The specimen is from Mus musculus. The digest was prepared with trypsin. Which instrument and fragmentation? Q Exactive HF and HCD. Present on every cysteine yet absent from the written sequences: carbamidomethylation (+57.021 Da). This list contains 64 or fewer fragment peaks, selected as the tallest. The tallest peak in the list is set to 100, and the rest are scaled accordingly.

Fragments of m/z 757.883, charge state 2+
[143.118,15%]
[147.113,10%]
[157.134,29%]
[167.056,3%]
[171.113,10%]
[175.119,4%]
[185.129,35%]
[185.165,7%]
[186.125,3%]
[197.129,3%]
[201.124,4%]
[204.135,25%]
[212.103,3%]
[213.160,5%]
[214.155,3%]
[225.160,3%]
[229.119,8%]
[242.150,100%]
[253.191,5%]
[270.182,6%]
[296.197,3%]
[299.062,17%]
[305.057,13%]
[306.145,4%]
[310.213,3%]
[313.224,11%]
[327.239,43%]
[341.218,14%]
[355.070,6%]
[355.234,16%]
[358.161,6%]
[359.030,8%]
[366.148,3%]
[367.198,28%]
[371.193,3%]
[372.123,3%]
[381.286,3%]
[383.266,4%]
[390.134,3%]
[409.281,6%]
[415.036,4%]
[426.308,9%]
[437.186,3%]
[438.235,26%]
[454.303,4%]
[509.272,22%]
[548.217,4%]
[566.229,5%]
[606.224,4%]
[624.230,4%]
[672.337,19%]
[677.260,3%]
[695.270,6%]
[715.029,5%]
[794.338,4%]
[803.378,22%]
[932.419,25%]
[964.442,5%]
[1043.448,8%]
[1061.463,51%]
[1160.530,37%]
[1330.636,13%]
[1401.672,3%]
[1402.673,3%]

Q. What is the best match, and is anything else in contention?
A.
1. LAGLVEEMYAAYGK	0.99

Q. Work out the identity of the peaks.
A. 147.113 = y1 | 204.135 = y2 | 367.198 = y3 | 438.235 = y4 | 509.272 = y5 | 672.337 = y6 | 803.378 = y7 | 932.419 = y8 | 1061.463 = y9 | 1160.530 = y10 | 1330.636 = y12 | 1401.672 = y13 | 185.129 = b2 | 242.150 = b3 | 355.234 = b4 | 454.303 = b5 | 186.125 = y2-H2O | 1043.448 = y9-H2O | 157.134 = a2 | 214.155 = a3 | 327.239 = a4 | 426.308 = a5 | 143.118 = internal-GL-CO | 171.113 = internal-GL | 185.165 = internal-LV-CO | 201.124 = internal-VE-CO | 213.160 = internal-LV | 229.119 = internal-VE | 270.182 = internal-GLV | 306.145 = internal-YAA | 341.218 = internal-AGLV | 358.161 = internal-VEE | 366.148 = internal-MYA | 372.123 = internal-EEM-H2O | 390.134 = internal-EEM | 437.186 = internal-MYAA | 1402.673 = y13 iso1

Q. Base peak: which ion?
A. Ion b3 is the peak at m/z 242.150: the first 3 residues (LAG), charge 1+.